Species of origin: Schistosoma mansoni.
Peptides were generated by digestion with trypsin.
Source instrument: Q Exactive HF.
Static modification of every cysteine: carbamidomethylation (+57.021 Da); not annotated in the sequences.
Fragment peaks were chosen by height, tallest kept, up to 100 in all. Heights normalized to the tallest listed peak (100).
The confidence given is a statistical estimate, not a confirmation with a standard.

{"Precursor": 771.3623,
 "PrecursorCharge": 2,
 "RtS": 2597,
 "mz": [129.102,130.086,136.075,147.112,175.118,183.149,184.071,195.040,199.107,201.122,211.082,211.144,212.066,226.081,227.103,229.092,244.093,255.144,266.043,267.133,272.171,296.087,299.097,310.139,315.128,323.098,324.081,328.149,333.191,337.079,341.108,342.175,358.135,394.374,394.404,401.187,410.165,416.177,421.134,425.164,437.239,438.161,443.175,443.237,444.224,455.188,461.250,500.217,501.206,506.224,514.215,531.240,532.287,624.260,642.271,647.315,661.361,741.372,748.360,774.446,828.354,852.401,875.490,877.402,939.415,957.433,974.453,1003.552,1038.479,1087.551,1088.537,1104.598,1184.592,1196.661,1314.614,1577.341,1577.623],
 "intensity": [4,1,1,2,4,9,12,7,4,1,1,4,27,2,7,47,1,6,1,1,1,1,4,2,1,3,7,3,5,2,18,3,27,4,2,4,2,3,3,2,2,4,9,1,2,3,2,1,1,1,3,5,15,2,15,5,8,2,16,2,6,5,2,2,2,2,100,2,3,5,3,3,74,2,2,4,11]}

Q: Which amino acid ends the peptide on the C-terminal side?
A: K = lysine.

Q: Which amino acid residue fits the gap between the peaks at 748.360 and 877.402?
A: Gap of 129.042 observed, consistent with residue mass 129.043 for glutamate (E).

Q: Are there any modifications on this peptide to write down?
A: Modifications to report: none.

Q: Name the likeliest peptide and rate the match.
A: {"NNEPLPETDAQWK": "very high"}

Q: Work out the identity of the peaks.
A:
y1-H2O 129.10
y1-NH3 130.09
y1 147.11
int PL-CO 183.15
int EP-CO 199.11
b2-H2O 211.08
int PL 211.14
b2-NH3 212.07
int NE-H2O 226.08
int EP 227.10
b2 229.09
int NE 244.09
int PET-H2O 310.14
int DAQ 315.13
int PET 328.15
y2 333.19
b3-NH3 341.11
b3 358.14
int TDAQ 416.18
int EPLP 437.24
b4-NH3 438.16
int PETD 443.18
y3-H2O 443.24
y3-NH3 444.22
b4 455.19
y3 461.25
int DAQW 501.21
int PETDA 514.22
y4 532.29
int PETDAQ 642.27
y5 647.32
y6 748.36
y7 877.40
y8-NH3 957.43
y8 974.45
y10 1184.59

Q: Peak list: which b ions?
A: b2, b3 and b4.